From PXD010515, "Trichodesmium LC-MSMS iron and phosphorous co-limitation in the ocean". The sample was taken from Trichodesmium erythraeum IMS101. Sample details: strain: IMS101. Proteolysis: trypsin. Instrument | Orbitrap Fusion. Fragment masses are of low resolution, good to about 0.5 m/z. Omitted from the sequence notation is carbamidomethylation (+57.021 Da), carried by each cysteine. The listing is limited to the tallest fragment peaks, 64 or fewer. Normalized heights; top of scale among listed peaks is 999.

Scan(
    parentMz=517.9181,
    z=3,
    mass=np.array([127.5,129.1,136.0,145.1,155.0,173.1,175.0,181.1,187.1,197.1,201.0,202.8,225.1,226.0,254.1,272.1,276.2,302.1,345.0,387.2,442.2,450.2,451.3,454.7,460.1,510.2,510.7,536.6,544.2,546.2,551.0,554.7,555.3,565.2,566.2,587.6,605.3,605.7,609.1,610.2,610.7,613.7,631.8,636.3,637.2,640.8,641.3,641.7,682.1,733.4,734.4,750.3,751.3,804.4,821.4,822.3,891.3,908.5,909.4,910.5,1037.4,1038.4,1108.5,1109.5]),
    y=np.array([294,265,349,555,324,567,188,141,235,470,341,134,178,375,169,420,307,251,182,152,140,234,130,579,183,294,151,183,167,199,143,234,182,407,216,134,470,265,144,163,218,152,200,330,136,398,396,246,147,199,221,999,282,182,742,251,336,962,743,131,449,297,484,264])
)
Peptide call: GDVATAESANADRFK - 0.99
Theoretical neutral mass: 1550.7325 Da; Precursor error: -0.0 ppm; Bond coverage: 11 of 14; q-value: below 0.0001; Organism: Trichodesmium erythraeum; Neutral mass: 1550.732 Da; Order not fixed by the main ion series: G1-D2, R13-K15
Fragment ions:
129.1	y1-18
145.1	a2
155.0	b2-18
173.1	b2
254.1	b3-18
272.1	b3
276.2	y2-18
450.2	y3
454.7	y8^2
510.2	y9-18^2
554.7	y10^2
565.2	y4
605.3	y11^2
631.8	y12-18^2
636.3	y5
637.2	y5+i
640.8	y12^2
733.4	y6-17
750.3	y6
751.3	y6+i
804.4	y7-17
821.4	y7
822.3	y7+i
908.5	y8
1037.4	y9
1038.4	y9+i
1108.5	y10
1109.5	y10+i